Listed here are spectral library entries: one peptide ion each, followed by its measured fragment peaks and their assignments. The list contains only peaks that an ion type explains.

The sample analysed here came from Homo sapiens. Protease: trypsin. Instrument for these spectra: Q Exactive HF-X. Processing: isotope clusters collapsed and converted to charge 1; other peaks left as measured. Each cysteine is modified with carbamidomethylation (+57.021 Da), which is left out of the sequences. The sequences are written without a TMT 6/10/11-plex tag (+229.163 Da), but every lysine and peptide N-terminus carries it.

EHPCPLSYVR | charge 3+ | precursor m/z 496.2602
110.072 330 <imm H>
133.043 115 <imm C(cam)>
136.076 99 <imm Y>
175.120 300 <y1>
230.171 999 <cleaved tag>
257.162 93 <y2-NH3>
298.177 83 <int(PLS)>
331.219 242 <a1>
359.214 804 <b1>
468.278 424 <a2>
524.284 211 <y4>
637.370 150 <y5>
734.422 301 <y6>
ID confidence: high

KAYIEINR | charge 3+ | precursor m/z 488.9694
136.076 79 <imm Y>
158.093 74 <y1-NH3>
175.119 317 <y1>
230.171 999 <cleaved tag>
402.247 102 <y3>
559.435 124 <a1>
658.466 105 <b2>
793.535 139 <a3>
821.530 296 <b3>
878.476 78 <y7>
906.618 93 <a4>
934.615 174 <b4>
1035.663 114 <a5>
1063.657 342 <b5>
1464.898 450 <parent>
ID confidence: high